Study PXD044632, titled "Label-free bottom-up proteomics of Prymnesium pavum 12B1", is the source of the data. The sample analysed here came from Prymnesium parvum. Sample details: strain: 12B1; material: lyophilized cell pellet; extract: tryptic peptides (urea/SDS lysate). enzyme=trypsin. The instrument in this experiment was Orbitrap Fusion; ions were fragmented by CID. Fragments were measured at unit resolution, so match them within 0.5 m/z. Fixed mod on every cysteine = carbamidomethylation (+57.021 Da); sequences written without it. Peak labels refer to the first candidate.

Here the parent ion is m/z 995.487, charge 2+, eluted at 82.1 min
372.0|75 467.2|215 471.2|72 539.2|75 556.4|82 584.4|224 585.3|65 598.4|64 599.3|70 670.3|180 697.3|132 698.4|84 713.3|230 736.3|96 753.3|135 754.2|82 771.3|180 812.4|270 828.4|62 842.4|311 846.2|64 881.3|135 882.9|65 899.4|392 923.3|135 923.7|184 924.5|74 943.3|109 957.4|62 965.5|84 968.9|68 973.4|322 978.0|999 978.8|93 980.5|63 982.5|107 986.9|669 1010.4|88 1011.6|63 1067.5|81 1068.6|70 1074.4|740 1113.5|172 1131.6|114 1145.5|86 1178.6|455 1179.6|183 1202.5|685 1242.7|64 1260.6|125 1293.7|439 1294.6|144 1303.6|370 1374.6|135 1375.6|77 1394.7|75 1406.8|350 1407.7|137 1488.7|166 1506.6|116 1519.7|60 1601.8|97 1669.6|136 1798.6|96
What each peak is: 471.2 -> b6 | 556.4 -> a7 | 584.4 -> b7 | 585.3 -> b7 isotope | 697.3 -> b8 | 812.4 -> b9 | 923.7 -> y9 | 980.5 -> b11 | 986.9 -> parent-18^2 | 1010.4 -> y10 | 1011.6 -> y10 isotope | 1067.5 -> b12 | 1178.6 -> y12 | 1179.6 -> y12 isotope | 1293.7 -> y13 | 1294.6 -> y13 isotope | 1406.8 -> y14 | 1407.7 -> y14 isotope | 1519.7 -> y15
Potential peptides:
* AGDVGAIIDPASPGDSSYAVK: fairly high, 90%
Mods: none
Calculated monoisotopic mass: 1988.9691 Da
Intensity explained: 32%
Order not fixed by the main ion series: A1-A6, P10-A11, P13-K21